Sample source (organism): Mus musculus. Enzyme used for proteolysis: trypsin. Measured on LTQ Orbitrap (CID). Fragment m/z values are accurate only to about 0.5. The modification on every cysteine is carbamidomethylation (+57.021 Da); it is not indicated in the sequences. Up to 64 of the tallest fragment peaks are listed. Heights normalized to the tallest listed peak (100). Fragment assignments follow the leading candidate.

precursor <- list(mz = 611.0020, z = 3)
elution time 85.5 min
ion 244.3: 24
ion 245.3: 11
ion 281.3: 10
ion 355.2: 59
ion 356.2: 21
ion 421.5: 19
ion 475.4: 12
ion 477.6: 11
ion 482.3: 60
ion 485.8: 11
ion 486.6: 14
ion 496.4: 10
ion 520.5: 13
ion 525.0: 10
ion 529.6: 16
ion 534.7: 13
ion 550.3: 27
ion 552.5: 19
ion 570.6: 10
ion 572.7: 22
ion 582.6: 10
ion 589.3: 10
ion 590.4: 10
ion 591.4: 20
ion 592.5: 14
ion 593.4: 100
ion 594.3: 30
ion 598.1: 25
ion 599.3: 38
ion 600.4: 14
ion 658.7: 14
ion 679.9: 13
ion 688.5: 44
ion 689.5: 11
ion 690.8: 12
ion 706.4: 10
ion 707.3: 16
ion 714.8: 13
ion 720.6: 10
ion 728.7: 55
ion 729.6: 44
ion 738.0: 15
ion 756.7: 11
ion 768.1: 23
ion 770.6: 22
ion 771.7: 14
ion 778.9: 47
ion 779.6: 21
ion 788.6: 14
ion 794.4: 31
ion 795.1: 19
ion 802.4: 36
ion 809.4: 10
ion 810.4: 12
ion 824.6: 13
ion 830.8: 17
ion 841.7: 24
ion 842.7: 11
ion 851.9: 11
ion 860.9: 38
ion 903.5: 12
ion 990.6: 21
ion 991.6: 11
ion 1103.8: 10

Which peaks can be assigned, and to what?
244.3 -> y2+ +PK, 841.7 -> y7+, 421.5 -> y7++, 572.7 -> y10++ +SSQ, 802.4 -> y14++, 475.4 -> b4+, 688.5 -> b6+ +NV, 990.6 -> b9+ +SSQ, 552.5 -> b10++ +L, 738.0 -> b13++ +LEE, 794.4 -> b14++ +L, 824.6 -> y7-NH3+, 728.7 -> y13++ or y6+, 689.5 -> b6+ iso1, 842.7 -> y7+ iso1, 991.6 -> b9+ iso1

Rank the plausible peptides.
IDFVNVSSQLLEELPK - 0.98

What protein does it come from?
Exocyst complex component 1 (Exoc1, Q6P1Y9), residues 127 to 142.

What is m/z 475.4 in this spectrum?
Ion: b4+. m/z: 475.4. Corresponds to the first 4 residues (IDFV), charge 1+.

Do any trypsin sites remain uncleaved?
It has none.

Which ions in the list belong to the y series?
y2, y7, y10 and y14.